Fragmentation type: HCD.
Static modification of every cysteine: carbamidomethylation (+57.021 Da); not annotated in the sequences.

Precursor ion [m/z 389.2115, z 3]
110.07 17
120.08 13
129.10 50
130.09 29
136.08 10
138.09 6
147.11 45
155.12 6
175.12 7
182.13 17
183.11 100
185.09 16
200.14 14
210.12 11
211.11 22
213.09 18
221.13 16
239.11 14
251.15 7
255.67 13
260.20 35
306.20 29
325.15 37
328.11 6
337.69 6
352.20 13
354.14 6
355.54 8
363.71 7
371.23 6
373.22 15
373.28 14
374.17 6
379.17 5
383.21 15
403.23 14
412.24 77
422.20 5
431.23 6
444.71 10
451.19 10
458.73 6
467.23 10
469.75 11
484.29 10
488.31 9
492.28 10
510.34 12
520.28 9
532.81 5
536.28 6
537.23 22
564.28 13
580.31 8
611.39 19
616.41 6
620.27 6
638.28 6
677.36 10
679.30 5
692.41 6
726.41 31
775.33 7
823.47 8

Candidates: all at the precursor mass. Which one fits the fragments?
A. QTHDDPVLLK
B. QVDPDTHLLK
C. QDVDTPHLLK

(B)
The b and y ion matches total 3 for A, 12 for B and 7 for C.

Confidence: secure, 99%
Interpreted peaks:
m/z 110.07: imm. H
m/z 129.10: y1-H2O
m/z 130.09: y1-NH3
m/z 147.11: y1
m/z 185.09: int. DP-CO
m/z 200.14: a2
m/z 210.12: b2-H2O
m/z 211.11: b2-NH3
m/z 213.09: int. DP
m/z 239.11: int. TH
m/z 251.15: int. HL
m/z 255.67: y4²⁺
m/z 260.20: y2
m/z 306.20: y5²⁺
m/z 325.15: b3-H2O
m/z 328.11: int. DPD
m/z 352.20: int. THL
m/z 354.14: int. DTH
m/z 363.71: y6²⁺
m/z 373.28: y3
m/z 383.21: parent-H2O³⁺
m/z 403.23: y7-H2O²⁺
m/z 412.24: y7²⁺
m/z 422.20: b4-H2O
m/z 444.71: b8-H2O²⁺
m/z 451.19: int. PDTH
m/z 467.23: int. DTHL
m/z 469.75: y8²⁺
m/z 510.34: y4
m/z 537.23: b5-H2O
m/z 564.28: int. PDTHL
m/z 611.39: y5
m/z 638.28: b6-H2O
m/z 677.36: int. PDTHLL
m/z 726.41: y6
m/z 775.33: b7-H2O
m/z 823.47: y7